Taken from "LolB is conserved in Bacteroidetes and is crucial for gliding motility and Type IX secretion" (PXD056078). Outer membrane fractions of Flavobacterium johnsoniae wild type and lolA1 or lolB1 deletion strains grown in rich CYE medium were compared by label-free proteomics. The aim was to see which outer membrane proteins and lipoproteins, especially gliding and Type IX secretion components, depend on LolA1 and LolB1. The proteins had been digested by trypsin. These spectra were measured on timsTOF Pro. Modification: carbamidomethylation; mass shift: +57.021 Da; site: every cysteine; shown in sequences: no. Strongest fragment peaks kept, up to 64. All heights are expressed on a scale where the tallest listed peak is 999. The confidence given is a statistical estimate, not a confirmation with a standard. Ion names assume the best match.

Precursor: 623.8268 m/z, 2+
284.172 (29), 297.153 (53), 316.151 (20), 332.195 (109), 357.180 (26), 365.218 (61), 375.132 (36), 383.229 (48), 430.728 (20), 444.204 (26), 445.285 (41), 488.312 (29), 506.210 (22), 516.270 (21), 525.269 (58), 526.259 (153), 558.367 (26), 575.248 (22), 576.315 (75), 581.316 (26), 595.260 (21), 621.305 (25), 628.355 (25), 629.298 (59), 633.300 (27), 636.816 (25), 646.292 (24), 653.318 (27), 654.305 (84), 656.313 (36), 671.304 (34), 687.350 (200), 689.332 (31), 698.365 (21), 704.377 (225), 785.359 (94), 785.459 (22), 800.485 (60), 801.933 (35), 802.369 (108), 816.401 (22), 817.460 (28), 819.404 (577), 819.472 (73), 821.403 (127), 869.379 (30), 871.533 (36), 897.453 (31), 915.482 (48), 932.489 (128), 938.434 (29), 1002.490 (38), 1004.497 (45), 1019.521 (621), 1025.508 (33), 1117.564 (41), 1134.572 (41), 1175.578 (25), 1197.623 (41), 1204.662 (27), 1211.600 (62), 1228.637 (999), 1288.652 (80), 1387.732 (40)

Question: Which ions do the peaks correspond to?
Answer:
332.20 → y(3)
445.29 → y(4)
576.32 → y(5)
704.38 → y(6)
819.40 → y(7)
932.49 → y(8)
1019.52 → y(9)
802.37 → b(7)
687.35 → y(6)-NH3
1002.49 → y(9)-NH3
297.15 → b(3)-H2O
525.27 → b(5)-H2O
526.26 → b(5)-NH3
653.32 → b(6)-H2O
654.31 → b(6)-NH3
785.36 → b(7)-NH3
897.45 → b(8)-H2O
1025.51 → b(9)-H2O
316.15 → internal SID
357.18 → internal IDQ
375.13 → internal DQM

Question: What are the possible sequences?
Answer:
#1 QVSIDQMLQGK (99%)